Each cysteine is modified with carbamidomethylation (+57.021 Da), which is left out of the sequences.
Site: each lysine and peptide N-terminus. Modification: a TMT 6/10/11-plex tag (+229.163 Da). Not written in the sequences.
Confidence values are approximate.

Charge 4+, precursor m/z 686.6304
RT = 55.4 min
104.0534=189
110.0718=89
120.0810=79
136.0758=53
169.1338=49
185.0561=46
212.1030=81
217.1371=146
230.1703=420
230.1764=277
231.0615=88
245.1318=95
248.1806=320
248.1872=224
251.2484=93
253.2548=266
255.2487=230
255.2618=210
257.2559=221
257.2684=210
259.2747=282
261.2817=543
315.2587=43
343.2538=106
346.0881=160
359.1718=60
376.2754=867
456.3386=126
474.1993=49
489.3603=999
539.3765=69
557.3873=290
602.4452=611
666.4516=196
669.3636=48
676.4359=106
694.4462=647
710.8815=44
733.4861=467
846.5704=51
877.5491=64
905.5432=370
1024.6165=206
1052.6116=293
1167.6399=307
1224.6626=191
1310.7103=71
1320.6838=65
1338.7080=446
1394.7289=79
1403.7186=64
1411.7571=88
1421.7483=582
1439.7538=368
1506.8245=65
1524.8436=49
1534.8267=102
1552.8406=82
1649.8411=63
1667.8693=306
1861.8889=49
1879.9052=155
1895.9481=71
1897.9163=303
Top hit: IITHPNFN[Deamidated]GNTLDNDIMLIK via the M+1 peak [probable, 85%]
Modifications: deamidation on N8
Calculated mass: 2741.4828 Da
Protein: Trypsin (P00761)
Neutral mass: 2742.492 Da (M+1 peak)
Stretches of unproven order: P5-N6, N14-D15
Matched peaks:
  376.2754 y1
  489.3603 y2
  602.4452 y3
  733.4861 y4
  846.5704 y5
  343.2538 b1
  456.3386 b2
  557.3873 b3
  694.4462 b4
  905.5432 b6
  1052.6116 b7
  1167.6399 b8
  1224.6626 b9
  1338.7080 b10
  1439.7538 b11
  1552.8406 b12
  1667.8693 b13
  539.3765 b3-H2O
  676.4359 b4-H2O
  1320.6838 b10-H2O
  1421.7483 b11-H2O
  1534.8267 b12-H2O
  1649.8411 b13-H2O
  1879.9052 b15-NH3
  315.2587 a1
  666.4516 a4
  877.5491 a6
  1024.6165 a7
  1310.7103 a10
  1411.7571 a11
  1524.8436 a12
  212.1030 int(PN)
  217.1371 int(IM-CO)
  245.1318 int(IM)
  359.1718 int(PNF)
  474.1993 int(PNFN[Deamidated])
  104.0534 imm(M)
  110.0718 imm(H)
  120.0810 imm(F)
  230.1703 whole tag

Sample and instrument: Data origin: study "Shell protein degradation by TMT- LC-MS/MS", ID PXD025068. The analysed material came from Spondylus gaederopus. Recorded for this sample: material: shell powder; extract: intracrystalline proteins, acid-soluble and acid-insoluble matrix combined; treatment: artificial ageing by heating at 110 °C; tmt channels: heating times 0, 1, 2, 4, 8, 16, 24, 48, 96, 240 h plus blank. Digested with trypsin. The measurements were made on Q Exactive HF.